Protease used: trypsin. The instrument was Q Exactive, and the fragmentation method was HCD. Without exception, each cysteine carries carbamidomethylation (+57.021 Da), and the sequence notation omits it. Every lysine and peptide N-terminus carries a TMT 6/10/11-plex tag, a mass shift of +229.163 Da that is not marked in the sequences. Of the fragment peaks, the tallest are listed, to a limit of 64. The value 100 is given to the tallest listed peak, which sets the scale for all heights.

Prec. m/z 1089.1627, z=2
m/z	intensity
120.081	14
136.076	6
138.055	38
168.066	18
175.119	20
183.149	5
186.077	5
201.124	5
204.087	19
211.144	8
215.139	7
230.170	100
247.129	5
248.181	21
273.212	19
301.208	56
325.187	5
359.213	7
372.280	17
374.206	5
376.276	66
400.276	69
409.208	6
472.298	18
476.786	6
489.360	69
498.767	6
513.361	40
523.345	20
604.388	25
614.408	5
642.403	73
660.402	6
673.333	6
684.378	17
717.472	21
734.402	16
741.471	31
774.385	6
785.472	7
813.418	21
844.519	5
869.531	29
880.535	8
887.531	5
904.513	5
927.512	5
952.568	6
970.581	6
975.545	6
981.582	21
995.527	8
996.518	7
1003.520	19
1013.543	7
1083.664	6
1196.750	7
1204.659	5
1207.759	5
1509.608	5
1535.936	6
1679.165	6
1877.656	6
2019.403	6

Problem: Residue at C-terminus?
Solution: That is lysine (K).

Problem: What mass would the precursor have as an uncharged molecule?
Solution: 2176.311 Da, obtained as 2 × (m/z − 1.00728).

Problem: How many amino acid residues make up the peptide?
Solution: The peptide has 15 residues.

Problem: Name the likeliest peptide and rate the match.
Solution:
1. AVIEVQTLITYIDLK	0.99

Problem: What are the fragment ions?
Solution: 376.276: y1; 489.360: y2; 604.388: y3; 717.472: y4; 880.535: y5; 981.582: y6; 1207.759: y8; 1535.936: y11; 301.208: b1; 400.276: b2; 513.361: b3; 642.403: b4; 741.471: b5; 869.531: b6; 970.581: b7; 1083.664: b8; 1196.750: b9; 952.568: b7-H2O; 273.212: a1; 372.280: a2; 614.408: a4; 215.139: internal-TL; 136.076: imm(Y); 230.170: cleaved tag